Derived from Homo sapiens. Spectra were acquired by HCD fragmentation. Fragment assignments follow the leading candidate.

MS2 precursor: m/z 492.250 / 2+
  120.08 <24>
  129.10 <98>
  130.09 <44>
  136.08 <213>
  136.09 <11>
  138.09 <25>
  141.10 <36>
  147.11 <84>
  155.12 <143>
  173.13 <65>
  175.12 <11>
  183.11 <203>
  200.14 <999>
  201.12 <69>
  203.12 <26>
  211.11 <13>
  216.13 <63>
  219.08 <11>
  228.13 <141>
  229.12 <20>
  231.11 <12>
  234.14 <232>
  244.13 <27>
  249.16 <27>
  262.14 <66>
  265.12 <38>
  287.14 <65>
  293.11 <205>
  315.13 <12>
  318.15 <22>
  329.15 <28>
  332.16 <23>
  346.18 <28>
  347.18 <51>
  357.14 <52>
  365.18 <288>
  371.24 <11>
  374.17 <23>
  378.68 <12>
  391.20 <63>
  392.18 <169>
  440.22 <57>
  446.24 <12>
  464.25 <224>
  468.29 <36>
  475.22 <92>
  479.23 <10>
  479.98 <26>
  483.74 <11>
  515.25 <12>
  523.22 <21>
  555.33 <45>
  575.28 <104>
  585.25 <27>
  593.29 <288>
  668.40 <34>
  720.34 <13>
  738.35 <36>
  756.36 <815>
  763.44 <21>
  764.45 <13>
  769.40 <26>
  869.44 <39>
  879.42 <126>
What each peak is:
| m/z | ion |
|---|---|
| 147.11 | y1 +K |
| 234.14 | y2 +S |
| 365.18 | y3 +M |
| 464.25 | y4 +V |
| 593.29 | y5 +E |
| 756.36 | y6 +Y |
| 378.68 | y6++ |
| 869.44 | y7 +L |
| 228.13 | b2 +NL |
| 391.20 | b3 +Y |
| 129.10 | y1-H2O |
| 130.09 | y1-NH3 |
| 216.13 | y2-H2O |
| 347.18 | y3-H2O |
| 446.24 | y4-H2O |
| 575.28 | y5-H2O |
| 738.35 | y6-H2O |
| 211.11 | b2-NH3 |
| 374.17 | b3-NH3 |
| 200.14 | a2 |
| 483.74 | p-NH3++ |
| 201.12 | internal EV-CO |
| 203.12 | internal VM-CO |
| 219.08 | internal MS |
| 229.12 | internal EV |
| 231.11 | internal VM |
| 265.12 | internal YE-CO |
| 293.11 | internal YE |
| 318.15 | internal VMS |
| 392.18 | internal YEV |
| 523.22 | internal YEVM |
| 136.08 | immonium Y |
Peptide candidates: {"NLYEVMSK": "strong"}
Elemental formula: C43H70N10O14S | Calculated monoisotopic mass: 982.4794 Da | Cleavages seen: 7 of 7 | Protein match: Bridging integrator 2 (BIN2, Q9UBW5) | Protein positions: 230-237 | Protein's organism: Homo sapiens | Order taken from the database: none